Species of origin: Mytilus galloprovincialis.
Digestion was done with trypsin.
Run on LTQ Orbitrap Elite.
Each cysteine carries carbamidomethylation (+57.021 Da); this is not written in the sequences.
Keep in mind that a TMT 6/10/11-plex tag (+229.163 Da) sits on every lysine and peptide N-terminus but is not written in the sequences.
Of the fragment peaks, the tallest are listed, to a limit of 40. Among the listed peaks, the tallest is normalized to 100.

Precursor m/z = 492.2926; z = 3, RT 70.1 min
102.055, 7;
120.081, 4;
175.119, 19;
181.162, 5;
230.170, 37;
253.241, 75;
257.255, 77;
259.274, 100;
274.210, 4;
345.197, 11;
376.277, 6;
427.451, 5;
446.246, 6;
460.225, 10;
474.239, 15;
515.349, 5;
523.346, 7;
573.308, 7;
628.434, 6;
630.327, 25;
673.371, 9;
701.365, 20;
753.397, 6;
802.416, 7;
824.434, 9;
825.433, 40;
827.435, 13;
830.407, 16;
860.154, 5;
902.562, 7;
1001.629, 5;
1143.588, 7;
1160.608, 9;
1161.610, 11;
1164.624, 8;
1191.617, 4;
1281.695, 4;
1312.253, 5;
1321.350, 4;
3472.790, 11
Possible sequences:
#1 DEVGAELKR - very strong, 99%
Chemical formula: C58[13C]8H113N15[15N]2O20 | Calculated mass: 1473.8557 Da | Share of listed intensity explained: 32% | Cleavages seen: 7 of 8 | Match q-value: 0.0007
Annotation: 102.055 = imm. E, 175.119 = y1, 230.170 = intact tag, 345.197 = b1, 446.246 = a2, 474.239 = b2, 515.349 = y2-NH3, 573.308 = b3, 628.434 = y3-NH3, 630.327 = b4, 673.371 = a5, 701.365 = b5, 802.416 = a6, 830.407 = b6, 902.562 = y6, 1001.629 = y7